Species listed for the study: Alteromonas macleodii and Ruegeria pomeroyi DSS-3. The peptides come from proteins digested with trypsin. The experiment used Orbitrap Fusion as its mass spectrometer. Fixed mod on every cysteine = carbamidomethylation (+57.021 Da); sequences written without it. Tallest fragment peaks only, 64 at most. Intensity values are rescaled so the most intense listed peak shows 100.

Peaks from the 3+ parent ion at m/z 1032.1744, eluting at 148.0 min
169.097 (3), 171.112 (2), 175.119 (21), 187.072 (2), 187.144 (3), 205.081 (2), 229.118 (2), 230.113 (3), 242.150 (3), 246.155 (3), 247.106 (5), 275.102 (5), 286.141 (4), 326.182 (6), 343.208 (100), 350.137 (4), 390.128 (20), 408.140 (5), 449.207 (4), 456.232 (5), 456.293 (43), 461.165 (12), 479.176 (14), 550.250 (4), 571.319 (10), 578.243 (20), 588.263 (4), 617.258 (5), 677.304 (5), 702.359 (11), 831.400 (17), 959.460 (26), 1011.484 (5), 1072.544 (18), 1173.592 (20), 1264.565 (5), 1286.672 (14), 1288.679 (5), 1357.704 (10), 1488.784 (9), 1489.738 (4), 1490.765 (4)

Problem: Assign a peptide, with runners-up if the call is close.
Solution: EYDAVVSSGENITAGLMALTLQEMDIPAR (0.99)

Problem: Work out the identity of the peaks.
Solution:
- internal PA, 169.097
- internal AV, 171.112
- y1+, 175.119
- internal DA, 187.072
- internal DI, 229.118
- internal TAG, 230.113
- internal LQ, 242.150
- y2+, 246.155
- b2-H2O+, 275.102
- internal DAV, 286.141
- y3-NH3+, 326.182
- y3+, 343.208
- internal YDA, 350.137
- b3-H2O+, 390.128
- b3+, 408.140
- y4+, 456.293
- b4-H2O+, 461.165
- b4+, 479.176
- a5+, 550.250
- y5+, 571.319
- b5+, 578.243
- y6+, 702.359
- y7+, 831.400
- y8+, 959.460
- y9+, 1072.544
- y10+, 1173.592
- b12+, 1264.565
- y11+, 1286.672
- y12+, 1357.704

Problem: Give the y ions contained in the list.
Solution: y1, y2, y3, y4, y5, y6, y7, y8, y9, y10, y11 and y12.

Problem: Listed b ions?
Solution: b3, b4, b5 and b12.